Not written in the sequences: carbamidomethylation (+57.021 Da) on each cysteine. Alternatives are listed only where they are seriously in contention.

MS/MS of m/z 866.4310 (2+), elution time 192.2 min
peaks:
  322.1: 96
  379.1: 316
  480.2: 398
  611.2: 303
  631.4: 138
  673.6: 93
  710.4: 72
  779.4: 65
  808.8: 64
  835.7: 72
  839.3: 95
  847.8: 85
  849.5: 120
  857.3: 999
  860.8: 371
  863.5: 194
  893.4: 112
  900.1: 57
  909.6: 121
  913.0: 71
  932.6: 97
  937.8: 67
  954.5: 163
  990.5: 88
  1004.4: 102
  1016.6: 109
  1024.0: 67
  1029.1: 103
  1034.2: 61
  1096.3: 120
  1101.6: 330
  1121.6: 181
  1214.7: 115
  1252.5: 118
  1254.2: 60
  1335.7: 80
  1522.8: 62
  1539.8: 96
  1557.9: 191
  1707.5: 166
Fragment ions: 322.1 (y2), 379.1 (y3), 480.2 (y4), 611.2 (y5), 631.4 (b6), 710.4 (y6), 839.3 (y7), 857.3 (precursor-H2O²⁺), 893.4 (b8), 954.5 (y8), 1004.4 (b9-H2O), 1101.6 (y9), 1121.6 (b10), 1214.7 (y10), 1252.5 (b11), 1335.7 (b12-H2O), 1539.8 (b14-H2O), 1557.9 (b14)
Possible sequences:
1. FGSLLIFDEVMTGFR, probability 99%
PTMs: none; Molecular formula: C81H122N18O22S; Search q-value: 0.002; Protein: Glutamate-1-semialdehyde 2,1-aminomutase (hemL2, K0NMZ4); Protein positions: 232-246; Organism: Desulfobacula toluolica

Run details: The sample derives from Desulfobacula toluolica Tol2. Sample details: strain: Tol2; material: cells. Peptides were generated by digestion with trypsin. Measured on Bruker Daltonics amaZon series. Fragment masses are of low resolution, good to about 0.5 m/z.